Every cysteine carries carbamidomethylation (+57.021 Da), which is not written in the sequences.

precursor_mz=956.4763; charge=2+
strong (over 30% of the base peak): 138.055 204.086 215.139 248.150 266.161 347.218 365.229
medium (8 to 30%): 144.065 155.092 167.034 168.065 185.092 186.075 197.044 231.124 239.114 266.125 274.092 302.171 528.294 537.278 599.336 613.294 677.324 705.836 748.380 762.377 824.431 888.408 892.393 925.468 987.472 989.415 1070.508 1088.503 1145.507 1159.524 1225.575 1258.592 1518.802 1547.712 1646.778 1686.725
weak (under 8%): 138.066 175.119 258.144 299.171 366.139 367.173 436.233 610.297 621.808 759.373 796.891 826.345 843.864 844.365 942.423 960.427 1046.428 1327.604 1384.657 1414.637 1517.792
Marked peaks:
  215.139 y(2) +PV
  302.171 y(3) +S
  824.431 y(8)
  925.468 y(9) +T
  1384.657 y(13)
  1547.712 y(14) +Y
  1646.778 y(15) +V
  266.161 b(2) +HK
  365.229 b(3) +V
  528.294 b(4) +Y
  599.336 b(5) +A
  759.373 b(6) +C
  888.408 b(7) +E
  987.472 b(8) +V
  1088.503 b(9) +T
  1225.575 b(10) +H
  613.294 b(10)^2
  677.324 b(11)^2 +Q
  705.836 b(12)^2 +G
  762.377 b(13)^2 +L
  248.150 b(2)-H2O
  347.218 b(3)-H2O
  1070.508 b(9)-H2O
  796.891 b(14)-H2O^2
  185.092 internal SP
  239.114 internal TH
  258.144 internal GLS
  266.125 internal HQ
  299.171 internal QGL
  367.173 internal THQ
  436.233 internal HQGL
Proposed peptide: HKVYACEVTHQGLSSPV
Match confidence: 99%
Other possibilities: n/a
Formula: C83H130N24O26S
Precursor mass error: +3.7 ppm
Intensity explained: 61%
Bond coverage: 14 of 16
Peptide ends: one end was not made by the enzyme
Residues the ladder does not order: H1-K2, P16-V17

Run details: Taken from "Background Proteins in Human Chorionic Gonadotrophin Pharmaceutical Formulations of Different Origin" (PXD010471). The sample was taken from Homo sapiens. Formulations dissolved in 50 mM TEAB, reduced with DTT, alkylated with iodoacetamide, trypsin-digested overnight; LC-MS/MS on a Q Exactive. Proteins were digested with trypsin. Note that the data were acquired on Q Exactive with HCD fragmentation.